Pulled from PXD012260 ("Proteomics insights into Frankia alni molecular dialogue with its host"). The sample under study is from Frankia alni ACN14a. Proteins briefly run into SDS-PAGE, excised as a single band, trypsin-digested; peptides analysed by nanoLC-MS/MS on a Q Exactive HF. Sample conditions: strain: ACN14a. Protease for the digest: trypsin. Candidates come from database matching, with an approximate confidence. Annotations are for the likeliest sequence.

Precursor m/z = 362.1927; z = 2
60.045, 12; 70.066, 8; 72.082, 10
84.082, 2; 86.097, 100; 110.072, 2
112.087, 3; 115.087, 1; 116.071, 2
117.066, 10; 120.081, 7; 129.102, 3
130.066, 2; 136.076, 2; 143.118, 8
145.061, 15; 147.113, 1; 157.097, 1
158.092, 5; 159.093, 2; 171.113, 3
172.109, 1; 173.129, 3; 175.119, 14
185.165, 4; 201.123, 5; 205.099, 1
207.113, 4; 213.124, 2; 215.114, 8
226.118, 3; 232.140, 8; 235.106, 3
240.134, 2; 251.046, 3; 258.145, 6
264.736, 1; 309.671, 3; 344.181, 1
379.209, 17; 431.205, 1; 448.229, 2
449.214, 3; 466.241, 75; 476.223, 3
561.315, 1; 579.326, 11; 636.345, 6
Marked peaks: y1 +R (175.119), y2 +G (232.140), y3 +F (379.209), y4 +S (466.241), y5 +L (579.326), y6 +G (636.345), b2 +SG (145.061), b3 +L (258.145), y1-NH3 (158.092), y2-NH3 (215.114), y4-H2O (448.229), y4-NH3 (449.214), y5-H2O (561.315), y6-H2O²⁺ (309.671), b3-H2O (240.134), a1 (60.045), a2 (117.066), int GL-CO (143.118), int GL (171.113), int LS-CO (173.129), int LS (201.123), int FG (205.099), int SF-CO (207.113), int SF (235.106), immonium L/I (86.097), immonium R-NH3 (112.087), immonium F (120.081)
Suggested sequence: SGLSFGR, high, 99%
Modified residues: none | Elemental formula: C31H50N10O10 | Calculated monoisotopic mass: 722.3711 Da | Precursor mass error: -0.4 ppm | Intensity explained: 86% | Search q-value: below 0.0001 | Protein: Proline--tRNA ligase (proS, Q0RBM4) | Location: 323-329 | Organism: Frankia alni | Precursor neutral mass: 722.371 Da | Residues whose order the peaks leave open: none